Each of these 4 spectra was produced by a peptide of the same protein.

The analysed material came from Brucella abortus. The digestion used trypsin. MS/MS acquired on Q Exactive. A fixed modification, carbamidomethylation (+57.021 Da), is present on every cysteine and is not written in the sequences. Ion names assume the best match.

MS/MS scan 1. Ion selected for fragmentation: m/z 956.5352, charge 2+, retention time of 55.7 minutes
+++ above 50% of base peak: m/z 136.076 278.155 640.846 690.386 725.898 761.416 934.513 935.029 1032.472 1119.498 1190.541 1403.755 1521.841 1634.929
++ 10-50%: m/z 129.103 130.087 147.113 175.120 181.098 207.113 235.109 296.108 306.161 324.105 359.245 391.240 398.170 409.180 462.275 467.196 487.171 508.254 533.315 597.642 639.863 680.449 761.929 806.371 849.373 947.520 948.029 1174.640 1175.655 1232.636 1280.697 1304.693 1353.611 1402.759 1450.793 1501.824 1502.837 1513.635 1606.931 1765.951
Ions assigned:
147.113	y1
278.155	y2
391.240	y3
462.275	y4
533.315	y5
761.416	y7
1232.636	y12
1501.824	y14
680.449	b6
1280.697	b12
640.846	b12^2
690.386	b13^2
1450.793	b14
725.898	b14^2
1521.841	b15
1634.929	b16
1765.951	b17
129.103	y1-H2O
130.087	y1-NH3
181.098	b2-H2O
1606.931	a16
947.520	precursor-H2O^2
948.029	precursor-NH3^2
Possible identities:
#1 TPLVLRPGSTEEVAAIMK [99%]
Likely also present: AYYCYASPEELEEMR (2+), giving y1 175.120, b2 235.109, y2 306.161, y6 806.371, y8 1032.472, y9 1119.498, y10 1190.541, y11 1353.611, y12 1513.635

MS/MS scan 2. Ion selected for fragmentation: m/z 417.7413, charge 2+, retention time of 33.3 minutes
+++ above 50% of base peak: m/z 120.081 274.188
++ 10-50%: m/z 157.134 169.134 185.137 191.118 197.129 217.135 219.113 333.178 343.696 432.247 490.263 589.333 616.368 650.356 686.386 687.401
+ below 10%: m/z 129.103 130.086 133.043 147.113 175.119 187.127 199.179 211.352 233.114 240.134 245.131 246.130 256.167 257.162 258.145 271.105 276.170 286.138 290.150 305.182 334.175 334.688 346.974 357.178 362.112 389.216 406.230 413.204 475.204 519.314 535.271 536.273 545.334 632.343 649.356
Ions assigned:
147.113	y1
333.178	y3
432.247	y4
545.334	y5
616.368	y6
687.401	y7
219.113	b2
290.150	b3
129.103	y1-H2O
130.086	y1-NH3
258.145	y2-H2O
191.118	a2
256.167	int(AAI)
286.138	int(VGE)
120.081	immonium F
Possible identities:
#1 FAAIVGEK [99%]
Likely also present: FPVTDVR (2+), giving y1 175.119, b2 245.131, y2 274.188, y3 389.216, y4 490.263, y5 589.333, y6 686.386

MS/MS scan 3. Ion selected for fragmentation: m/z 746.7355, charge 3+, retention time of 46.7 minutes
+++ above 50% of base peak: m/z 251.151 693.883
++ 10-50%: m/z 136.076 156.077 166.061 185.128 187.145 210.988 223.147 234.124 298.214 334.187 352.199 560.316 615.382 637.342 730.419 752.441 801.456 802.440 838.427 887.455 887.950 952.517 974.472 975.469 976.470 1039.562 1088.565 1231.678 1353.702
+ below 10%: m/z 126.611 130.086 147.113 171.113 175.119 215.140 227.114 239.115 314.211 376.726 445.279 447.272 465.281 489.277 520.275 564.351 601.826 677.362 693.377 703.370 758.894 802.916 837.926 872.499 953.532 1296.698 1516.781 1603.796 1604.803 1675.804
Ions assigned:
147.113	y1
445.279	y4
615.382	y6
752.441	y7
376.726	y7^2
952.517	y9
1039.562	y10
520.275	y10^2
1296.698	y13
1353.702	y14
677.362	y14^2
1516.781	y15
758.894	y15^2
1603.796	y16
837.926	y17^2
887.455	y18^2
251.151	b2
352.199	b3
465.281	b4
564.351	b5
130.086	y1-NH3
334.187	b3-H2O
447.272	b4-H2O
171.113	int(VA)
187.145	int(TI-CO)
215.140	int(TI)
239.115	int(HT)
136.076	immonium Y
887.950	y18^2 M+1
1604.803	y16 M+1
Possible identities:
#1 IHTIVASYGGSISAEHGIGQLK [99%]

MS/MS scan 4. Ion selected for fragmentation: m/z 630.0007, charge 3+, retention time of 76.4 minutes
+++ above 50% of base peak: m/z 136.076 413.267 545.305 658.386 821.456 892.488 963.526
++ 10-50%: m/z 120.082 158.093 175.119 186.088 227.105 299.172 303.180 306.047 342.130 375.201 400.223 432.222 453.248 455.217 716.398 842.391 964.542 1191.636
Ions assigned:
175.119	y1
303.180	y2
432.222	y3
545.305	y4
658.386	y5
821.456	y6
892.488	y7
963.526	y8
1191.636	y10
186.088	b2
299.172	b3
400.223	b4
453.248	b5-H2O
158.093	a2
227.105	int(PE)
342.130	int(PED)
455.217	int(PEDI)
136.076	immonium Y
Possible identities:
#1 NALTAPEDIAAYLIEQR [99%]

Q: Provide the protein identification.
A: Oxidoreductase, FAD-binding (BruAb1_0429, Q57EV9).

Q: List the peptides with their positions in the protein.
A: FAAIVGEK (10-17), NALTAPEDIAAYLIEQR (18-34), TPLVLRPGSTEEVAAIMK (41-58), IHTIVASYGGSISAEHGIGQLK (414-435).

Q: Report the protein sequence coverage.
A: That is 65 of 470 residues, so 14%.